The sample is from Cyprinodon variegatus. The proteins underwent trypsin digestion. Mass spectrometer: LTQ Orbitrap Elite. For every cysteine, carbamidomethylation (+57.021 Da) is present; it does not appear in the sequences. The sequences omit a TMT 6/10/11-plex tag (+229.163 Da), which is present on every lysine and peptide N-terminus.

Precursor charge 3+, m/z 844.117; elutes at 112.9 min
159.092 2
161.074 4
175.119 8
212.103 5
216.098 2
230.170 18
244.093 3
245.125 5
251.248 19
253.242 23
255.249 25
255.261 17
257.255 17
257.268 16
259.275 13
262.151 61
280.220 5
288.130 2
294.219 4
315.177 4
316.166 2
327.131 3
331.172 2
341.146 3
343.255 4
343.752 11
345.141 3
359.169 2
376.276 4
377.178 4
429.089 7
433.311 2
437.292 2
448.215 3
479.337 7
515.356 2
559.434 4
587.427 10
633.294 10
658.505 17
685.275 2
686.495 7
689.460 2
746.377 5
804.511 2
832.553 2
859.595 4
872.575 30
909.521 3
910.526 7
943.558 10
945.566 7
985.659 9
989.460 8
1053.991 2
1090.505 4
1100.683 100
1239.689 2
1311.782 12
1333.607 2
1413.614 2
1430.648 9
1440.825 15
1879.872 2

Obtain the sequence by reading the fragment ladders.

Neutral precursor mass: 2529.329 Da, from m/z 844.117 at charge 3+.

y series | from C-terminus | start H2O + H+ (19.018):
y1 175.119: +156.101 = R
y2 262.151: +87.032 = S
y3 377.178: +115.027 = a gap consistent with D
y4 448.215: +71.037 = A
y6 633.294: +185.079 = maybe A + N, or G + Q; order not shown
y7 746.377: +113.083 = L/I
y9 989.460: +243.083 = maybe D + Q, or E + N, or G + W; order not shown
y10 1090.505: +101.045 = T
y12 1333.607: +243.102 = maybe D + Q, or E + N, or G + W; order not shown
y13 1430.648: +97.041 = P
What is left from the last y ion to MH+: 1099.69 = residues not identified by this step

From the N-terminus, the b series, with one proton (1.007) as its origin:
b1 587.427: +586.420 = K(+229.16) with the terminal +229.16
b2 686.495: +99.068 = V
b3 872.575: +186.080 = W
b4 985.659: +113.084 = L/I
b5 1100.683: +115.024 = D
b7 1311.782: +211.099 = maybe N + P; order not shown
b8 1440.825: +129.043 = E

From b 1311.782, y 1333.607 and the neutral mass: 114.05 = N

Together the steps give KVWLDPNET{243.083}L{185.079}A{115.027}SR, with each open stretch written as its mass. Mass does not tell L from I, so L stands for either.

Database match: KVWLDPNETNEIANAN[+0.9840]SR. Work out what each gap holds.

NE accounts for the 243.083 gap (calc. 243.086).
AN accounts for the 185.079 gap (calc. 185.080).
N[+0.9840] accounts for the 115.027 gap (calc. 115.027).
Whole peptide: calculated 2529.323 Da, measured 2529.329.

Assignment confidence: very strong, 99%
Assignments: imm(W) (159.092), y_1 (175.119), internal-PN (212.103), y_4-NH3++ (216.098), tag ion (230.170), internal-NE (244.093), y_2-NH3 (245.125), y_2 (262.151), b_1++ (294.219), internal-DPN (327.131), internal-PNE (341.146), b_2++ (343.752), internal-NET (345.141), y_3-H2O (359.169), y_3 (377.178), y_4 (448.215), a_1 (559.434), b_1 (587.427), y_6 (633.294), a_2 (658.505), internal-PNETNE (685.275), b_2 (686.495), y_7 (746.377), b_3 (872.575), b_4 (985.659), y_9 (989.460), y_10 (1090.505), b_5 (1100.683), b_7 (1311.782), y_12 (1333.607), y_13-NH3 (1413.614), y_13 (1430.648), b_8 (1440.825)